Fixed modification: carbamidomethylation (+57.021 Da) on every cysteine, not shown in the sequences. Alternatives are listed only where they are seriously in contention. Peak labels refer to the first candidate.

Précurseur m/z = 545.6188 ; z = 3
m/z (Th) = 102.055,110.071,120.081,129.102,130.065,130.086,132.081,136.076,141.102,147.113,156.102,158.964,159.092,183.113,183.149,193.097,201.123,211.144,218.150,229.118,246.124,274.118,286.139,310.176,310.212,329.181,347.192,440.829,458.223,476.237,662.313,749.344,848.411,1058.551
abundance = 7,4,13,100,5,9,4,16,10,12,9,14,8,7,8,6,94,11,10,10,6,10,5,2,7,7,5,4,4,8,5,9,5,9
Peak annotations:
y1: 147.113
y2: 218.150
y3: 347.192
y4: 476.237
y5: 662.313
y6: 749.344
y7: 848.411
y9: 1058.551
b2: 229.118
b3: 286.139
y1-H2O: 129.102
y1-NH3: 130.086
y3-H2O: 329.181
y4-H2O: 458.223
a2: 201.123
internal PL-CO: 183.149
internal PL: 211.144
internal SW-CO: 246.124
internal SW: 274.118
internal PLV: 310.212
immonium E: 102.055
immonium Y: 136.076
immonium W: 159.092
Call: DLGYKPLVSWEEAK
ID confidence: high
Mods: none
Chemical formula: C76H115N17O23
Theoretical neutral mass: 1633.8352 Da
Mass error: -0.4 ppm
Intensity explained: 82%
Bond coverage: 10 of 13
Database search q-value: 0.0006
Measured neutral mass: 1633.835 Da
Stretches of unproven order: D1-L2, Y4-K5, P6-L7

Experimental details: Organism(s): Rattus norvegicus. Conditions of this sample: method: nanoLC-MS/MS, data-dependent acquisition, label-free. The proteins had been digested by trypsin.